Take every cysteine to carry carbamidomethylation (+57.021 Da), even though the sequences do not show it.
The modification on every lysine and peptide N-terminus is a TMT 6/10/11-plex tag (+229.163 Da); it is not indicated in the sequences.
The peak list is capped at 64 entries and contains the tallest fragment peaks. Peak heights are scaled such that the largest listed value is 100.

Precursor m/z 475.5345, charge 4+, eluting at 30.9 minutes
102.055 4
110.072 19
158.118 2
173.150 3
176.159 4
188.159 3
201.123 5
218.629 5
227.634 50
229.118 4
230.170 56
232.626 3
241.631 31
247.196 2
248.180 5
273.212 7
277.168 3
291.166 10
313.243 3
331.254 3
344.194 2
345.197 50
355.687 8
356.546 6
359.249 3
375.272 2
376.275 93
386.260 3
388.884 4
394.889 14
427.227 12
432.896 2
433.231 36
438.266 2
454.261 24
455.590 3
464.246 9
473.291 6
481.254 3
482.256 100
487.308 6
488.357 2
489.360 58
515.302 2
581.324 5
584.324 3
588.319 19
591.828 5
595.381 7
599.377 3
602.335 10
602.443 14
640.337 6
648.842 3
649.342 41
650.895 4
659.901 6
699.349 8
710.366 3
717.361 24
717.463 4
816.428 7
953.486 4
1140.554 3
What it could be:
1) DHVEKDDIIK [99%]
Mods: only the fixed ones; Bonds covered: 9 of 9; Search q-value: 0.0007; From protein: Kelch-like protein 41 (Klhl41, A2AUC9); Measured neutral mass: 1898.109 Da; Residues whose order the peaks leave open: none
Peak identities:
376.275 y1+
489.360 y2+
602.443 y3+
595.381 y6++
659.901 y7++
473.291 y8+++
345.197 b1+
482.256 b2+
241.631 b2++
581.324 b3+
291.166 b3++
710.366 b4+
355.687 b4++
356.546 b5+++
591.828 b6++
394.889 b6+++
649.342 b7++
433.231 b7+++
359.249 y1-NH3+
650.895 y7-H2O++
464.246 b2-H2O+
232.626 b2-H2O++
640.337 b7-H2O++
454.261 a2+
201.123 internal VE-CO
229.118 internal VE
487.308 internal EK
584.324 internal EKD-H2O
588.319 internal KDD
602.335 internal EKD
717.361 internal EKDD
102.055 imm E
110.072 imm H
230.170 whole tag

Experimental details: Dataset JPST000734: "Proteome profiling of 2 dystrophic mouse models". Derived from Mus musculus. Recorded for this sample: strain: C57BL/6 background; material: tibialis anterior muscle; health: mixed: healthy and Duchenne muscular dystrophy models; multiplexed genotypes: wild type, mdx, mdx52 (3 mice each); fraction: IEF fraction 59. Enzyme: trypsin. Fragmentation: HCD; instrument: Q Exactive.